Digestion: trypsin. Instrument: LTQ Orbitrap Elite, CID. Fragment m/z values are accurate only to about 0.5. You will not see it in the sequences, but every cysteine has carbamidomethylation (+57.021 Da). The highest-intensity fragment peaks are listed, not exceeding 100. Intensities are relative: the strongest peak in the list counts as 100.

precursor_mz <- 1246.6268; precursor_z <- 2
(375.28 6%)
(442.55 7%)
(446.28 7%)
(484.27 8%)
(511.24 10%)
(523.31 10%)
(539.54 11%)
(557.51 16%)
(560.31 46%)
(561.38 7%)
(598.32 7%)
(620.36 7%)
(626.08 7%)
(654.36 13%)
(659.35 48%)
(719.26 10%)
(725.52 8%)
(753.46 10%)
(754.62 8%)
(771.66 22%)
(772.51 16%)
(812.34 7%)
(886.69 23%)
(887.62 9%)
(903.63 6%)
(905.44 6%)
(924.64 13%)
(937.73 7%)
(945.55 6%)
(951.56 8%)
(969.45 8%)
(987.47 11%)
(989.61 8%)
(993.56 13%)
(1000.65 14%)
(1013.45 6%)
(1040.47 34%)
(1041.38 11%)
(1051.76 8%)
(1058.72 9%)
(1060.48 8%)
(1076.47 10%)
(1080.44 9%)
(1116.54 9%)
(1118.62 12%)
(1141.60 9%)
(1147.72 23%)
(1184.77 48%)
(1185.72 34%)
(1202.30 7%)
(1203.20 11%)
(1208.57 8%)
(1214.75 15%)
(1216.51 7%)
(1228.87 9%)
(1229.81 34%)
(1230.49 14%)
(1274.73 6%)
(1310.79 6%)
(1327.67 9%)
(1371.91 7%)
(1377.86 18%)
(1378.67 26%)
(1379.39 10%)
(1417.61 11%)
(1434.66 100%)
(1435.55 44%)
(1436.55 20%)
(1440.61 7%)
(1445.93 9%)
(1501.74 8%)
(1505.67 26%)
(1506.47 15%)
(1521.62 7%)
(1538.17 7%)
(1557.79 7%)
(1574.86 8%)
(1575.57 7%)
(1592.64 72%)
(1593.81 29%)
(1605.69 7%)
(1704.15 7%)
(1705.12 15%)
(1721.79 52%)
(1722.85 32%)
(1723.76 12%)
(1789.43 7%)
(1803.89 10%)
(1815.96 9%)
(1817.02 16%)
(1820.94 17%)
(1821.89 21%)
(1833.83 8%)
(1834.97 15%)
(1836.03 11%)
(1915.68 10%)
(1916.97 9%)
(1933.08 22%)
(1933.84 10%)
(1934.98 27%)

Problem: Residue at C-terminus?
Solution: That is arginine (R).

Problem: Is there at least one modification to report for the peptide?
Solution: Yes; oxidation on M15.

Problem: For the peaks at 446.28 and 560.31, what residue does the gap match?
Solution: For a gap of 114.03, the match is asparagine (N), with residue mass 114.04.

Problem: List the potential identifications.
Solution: {"VDTGSVLVESAGETM(ox)NNIVNAVTR": "99%"}

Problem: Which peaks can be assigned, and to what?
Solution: 375.28 is y3, 446.28 is y4, 560.31 is y5, 659.35 is y6, 886.69 is y8, 1000.65 is y9, 1147.72 is y10, 1377.86 is y12, 1434.66 is y13, 1505.67 is y14, 1592.64 is y15, 1721.79 is y16, 1820.94 is y17, 1060.48 is y20++, 771.66 is b8, 987.47 is b10, 1058.72 is b11, 1833.83 is b18, 1933.08 is b19, 1417.61 is y13-NH3, 1574.86 is y15-H2O, 1803.89 is y17-NH3, 1916.97 is y18-NH3, 654.36 is b7-H2O, 969.45 is b10-H2O, 1040.47 is b11-H2O, 1327.67 is b14-H2O, 1815.96 is b18-H2O, 753.46 is b8-H2O or y14++, 561.38 is y5 iso1, 887.62 is y8 iso1, 1041.38 is b11-H2O iso1, 1435.55 is y13 iso1, 1593.81 is y15 iso1, 1722.85 is y16 iso1, 1821.89 is y17 iso1

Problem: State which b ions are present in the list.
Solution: b8, b10, b11, b18 and b19.

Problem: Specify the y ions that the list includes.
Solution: y3, y4, y5, y6, y8, y9, y10, y12, y13, y14, y15, y16, y17 and y20.

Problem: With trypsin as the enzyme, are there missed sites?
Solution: No missed sites.